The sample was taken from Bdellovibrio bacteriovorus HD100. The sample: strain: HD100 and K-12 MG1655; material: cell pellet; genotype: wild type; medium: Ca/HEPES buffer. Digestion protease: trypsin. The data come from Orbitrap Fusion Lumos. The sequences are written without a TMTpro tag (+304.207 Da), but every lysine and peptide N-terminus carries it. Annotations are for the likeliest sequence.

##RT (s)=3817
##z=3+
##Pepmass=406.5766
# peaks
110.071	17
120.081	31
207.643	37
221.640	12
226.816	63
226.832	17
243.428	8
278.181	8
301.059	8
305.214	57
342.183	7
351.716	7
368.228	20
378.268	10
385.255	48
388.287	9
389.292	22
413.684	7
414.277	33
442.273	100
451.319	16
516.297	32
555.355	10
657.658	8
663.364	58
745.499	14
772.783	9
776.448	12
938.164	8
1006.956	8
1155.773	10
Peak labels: 385.255: y3, 516.297: y4, 663.364: y5, 776.448: y6, 442.273: b1, 221.640: b1(2+), 555.355: b2, 278.181: b2(2+), 351.716: b3(2+), 368.228: y3-17, 414.277: a1, 342.183: MPI internal, 110.071: immonium H, 120.081: immonium F, 305.214: cleaved tag
ID: HLFMPIR
Reliability: strong
Other possibilities: none
Modifications: only the fixed ones; Molecular formula: C51[13C]7H93N13[15N]2O11S; Error: +0.4 ppm; Explained intensity: 64%; Backbone bonds with an ion: 4 of 6; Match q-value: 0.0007; Source protein: Glutamate--tRNA ligase (gltX, Q6MKR6); Location: 449-455; Taxon: Bdellovibrio bacteriovorus